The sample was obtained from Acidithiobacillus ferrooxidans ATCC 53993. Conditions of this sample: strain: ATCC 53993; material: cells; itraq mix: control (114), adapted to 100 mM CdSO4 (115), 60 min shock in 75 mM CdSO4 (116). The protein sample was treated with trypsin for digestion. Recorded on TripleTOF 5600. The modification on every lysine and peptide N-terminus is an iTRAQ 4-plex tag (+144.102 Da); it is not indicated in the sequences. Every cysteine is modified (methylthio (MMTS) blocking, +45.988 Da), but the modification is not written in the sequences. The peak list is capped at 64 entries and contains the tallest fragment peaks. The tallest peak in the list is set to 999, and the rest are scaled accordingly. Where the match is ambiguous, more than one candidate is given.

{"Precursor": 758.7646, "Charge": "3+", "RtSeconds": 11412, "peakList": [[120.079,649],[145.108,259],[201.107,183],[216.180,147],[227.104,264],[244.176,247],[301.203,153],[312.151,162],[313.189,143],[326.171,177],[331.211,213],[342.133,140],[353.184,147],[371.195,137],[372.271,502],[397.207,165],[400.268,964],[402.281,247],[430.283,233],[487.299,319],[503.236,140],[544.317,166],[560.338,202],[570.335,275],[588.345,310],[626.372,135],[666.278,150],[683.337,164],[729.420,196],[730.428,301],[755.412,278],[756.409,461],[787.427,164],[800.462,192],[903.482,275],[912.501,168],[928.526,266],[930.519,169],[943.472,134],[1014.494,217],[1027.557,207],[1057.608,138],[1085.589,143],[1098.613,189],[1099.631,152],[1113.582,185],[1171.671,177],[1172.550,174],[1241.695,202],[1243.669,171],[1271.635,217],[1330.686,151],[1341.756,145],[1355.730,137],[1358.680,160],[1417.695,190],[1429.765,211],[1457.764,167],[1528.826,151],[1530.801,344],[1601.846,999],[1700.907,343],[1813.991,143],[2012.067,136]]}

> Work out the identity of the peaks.
b1 +V at 244.18 | b2 +S at 331.21 | b3 +V at 430.28 | b4 +G at 487.30 | b5 +T at 588.35 | b12 at 1417.70 | b13 +L at 1530.80 | b14 +A at 1601.85 | b15 +V at 1700.91 | b16 +L at 1813.99 | b5-H2O at 570.34 | b18-H2O at 2012.07 | a1 at 216.18 | a3 at 402.28 | imm. F at 120.08 | whole tag at 145.11

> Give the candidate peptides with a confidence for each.
VSVGTPAENDRFLAVLESLL (near certain, 99%)
Probable co-eluting peptide: VGVPEEFFGAGLDPEVAAAVQAGIAELAR [z=4] - b3 at 400.27 | y7 at 729.42 | y8 at 800.46 | y9 at 928.53